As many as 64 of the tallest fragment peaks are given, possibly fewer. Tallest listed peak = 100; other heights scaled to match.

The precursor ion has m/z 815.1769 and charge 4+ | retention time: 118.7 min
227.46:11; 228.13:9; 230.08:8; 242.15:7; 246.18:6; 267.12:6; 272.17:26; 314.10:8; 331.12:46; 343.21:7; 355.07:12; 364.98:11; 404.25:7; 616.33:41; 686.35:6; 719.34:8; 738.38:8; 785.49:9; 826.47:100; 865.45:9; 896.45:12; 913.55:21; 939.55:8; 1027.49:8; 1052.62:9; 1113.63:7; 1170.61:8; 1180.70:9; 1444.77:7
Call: TNDPTPDDIFHFGTLGHVIQLLPLPDGTVK
Estimated confidence: 0.90
Competing matches: -
PTMs: none | Precursor error: +0.5 ppm | Matched intensity: 57% | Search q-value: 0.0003 | Stretches of unproven order: T1-D3, P4-I19, P23-L24, P25-D26, G27-T28, V29-K30
Peak annotations: 230.08 = int(ND); 242.15 = int(IQ); 246.18 = y2; 314.10 = b3-NH3; 331.12 = b3; 404.25 = y4; 616.33 = y6; 826.47 = y8; 939.55 = y9; 1052.62 = y10; 1180.70 = y11

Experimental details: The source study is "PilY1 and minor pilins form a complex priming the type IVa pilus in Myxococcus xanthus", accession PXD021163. The sample is from Myxococcus xanthus DK 1622. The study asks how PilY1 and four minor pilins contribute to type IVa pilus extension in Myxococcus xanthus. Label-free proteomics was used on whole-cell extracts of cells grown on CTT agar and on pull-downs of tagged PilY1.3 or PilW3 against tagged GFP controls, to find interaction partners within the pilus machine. Sample conditions: strain: DK1622 derivative. Digestion protease: trypsin. The data come from Q Exactive.